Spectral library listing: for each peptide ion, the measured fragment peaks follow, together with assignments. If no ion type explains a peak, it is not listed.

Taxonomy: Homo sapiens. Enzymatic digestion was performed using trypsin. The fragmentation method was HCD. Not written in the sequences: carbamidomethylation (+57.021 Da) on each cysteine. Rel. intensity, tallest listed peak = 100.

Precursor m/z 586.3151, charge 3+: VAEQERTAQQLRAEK
101.072 7 immonium Q
102.055 7 immonium E
129.103 24 y1-H2O
130.086 15 y1-NH3
143.118 38 a2
147.113 24 y1
171.113 32 b2
201.087 4 internal AE
258.145 4 y2-H2O
529.614 10 y13 3+
553.295 11 y14 3+
580.642 9 precursor-NH3 3+
600.844 5 y10 2+
601.348 6 y10 2+ isotope
616.384 4 y5
665.362 13 y11 2+
720.879 13 y12-NH3 2+
727.403 4 y6-NH3
729.396 28 y12 2+
744.437 8 y6
784.913 13 y13-H2O 2+
785.408 16 y13-NH3 2+
793.917 77 y13 2+
805.913 9 b14 2+
820.424 7 y14-H2O 2+
820.927 14 y14-NH3 2+
829.435 100 y14 2+
872.503 4 y7
P(correct): 0.99

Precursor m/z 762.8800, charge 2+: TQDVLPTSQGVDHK
101.071 2 immonium Q
110.071 5 immonium H
129.102 5 y1-H2O
147.112 3 y1
185.164 7 internal VL-CO
187.107 2 internal DV-CO
212.102 3 b2-H2O
213.159 3 internal VL
215.102 5 internal DV
230.113 30 b2
244.092 5 internal QD
266.160 4 y2-H2O
284.170 13 y2
327.129 4 b3-H2O
328.112 4 b3-NH3
343.160 3 internal QDV
345.139 59 b3
399.197 4 y3
416.212 16 a4
426.195 5 b4-H2O
427.182 3 b4-NH3
444.207 24 b4
484.741 3 y9 2+
529.296 5 a5
539.280 4 b5-H2O
555.287 7 y5
557.291 5 b5
770.376 6 y7
871.420 5 y8
950.464 15 y9-H2O
968.475 100 y9
1063.545 3 y10-H2O
1081.559 24 y10
1180.625 5 y11
1277.647 2 y12-H2O
1295.652 14 y12
P(correct): 0.99

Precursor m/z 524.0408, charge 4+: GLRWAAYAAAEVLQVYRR
115.087 6 internal AA-CO
136.076 54 immonium Y
143.081 9 internal AA
143.117 4 a2
159.091 5 immonium W
175.119 13 y1
201.087 5 internal AE
207.113 13 internal AY-CO
235.107 7 internal AY
272.123 5 internal AAE
300.153 2 internal AEV
306.143 3 internal AAY
327.213 4 b3
328.187 2 b6 2+
409.718 3 b7 2+
417.749 9 y6 2+
445.237 6 b8 2+
467.285 28 y7 2+
477.255 2 y3-NH3
513.289 5 b4
531.806 36 y8 2+
556.332 4 a5
567.325 79 y9 2+
576.322 4 y4-NH3
584.330 16 b5
602.843 100 y10 2+
627.370 11 a6
629.358 2 y11-H2O 2+
638.362 85 y11 2+
655.367 50 b6
704.387 7 y5-NH3
719.892 32 y12 2+
721.405 4 y5
755.413 6 y13 2+
755.914 7 y13 2+ isotope
790.436 10 a7
817.465 9 y6-NH3
818.431 26 b7
861.469 6 a8
889.468 14 b8
960.509 5 b9
P(correct): 0.99

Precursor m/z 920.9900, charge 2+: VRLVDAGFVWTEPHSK
102.055 8 immonium E
110.071 23 immonium H
120.081 20 immonium F
129.102 15 y1-H2O
130.086 11 y1-NH3
147.112 15 y1
159.091 12 immonium W
207.124 19 internal PH-CO
234.144 18 y2
235.118 53 internal PH
239.149 10 b2-NH3
322.150 9 internal PHS
371.203 15 y3
450.244 23 y4-H2O
468.255 100 y4
583.354 56 b5
698.344 12 y6
804.418 16 b14 2+
847.930 11 b15 2+
858.482 12 b8
884.423 14 y7
911.978 28 precursor-H2O 2+
929.552 10 a9
957.550 32 b9
1115.632 8 a10
1143.634 13 b10
1244.674 13 b11
1258.615 18 y11
1345.721 33 a12
1373.716 96 b12
P(correct): 0.99

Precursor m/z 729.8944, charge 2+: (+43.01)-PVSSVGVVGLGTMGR
113.071 17 a1
141.066 63 b1
175.119 41 y1
212.139 32 a2
240.134 75 b2
256.163 7 internal VGV
309.156 17 b3-H2O
327.167 18 b3
396.188 41 b4-H2O
414.198 7 b4
464.229 8 y4
495.256 27 b5-H2O
513.270 6 b5
521.250 22 y5
570.288 32 b6
634.336 11 y6
691.355 52 y7
790.424 46 y8
889.492 15 y9
946.513 100 y10
1045.583 25 y11
1132.615 24 y12
1219.648 32 y13
P(correct): 0.99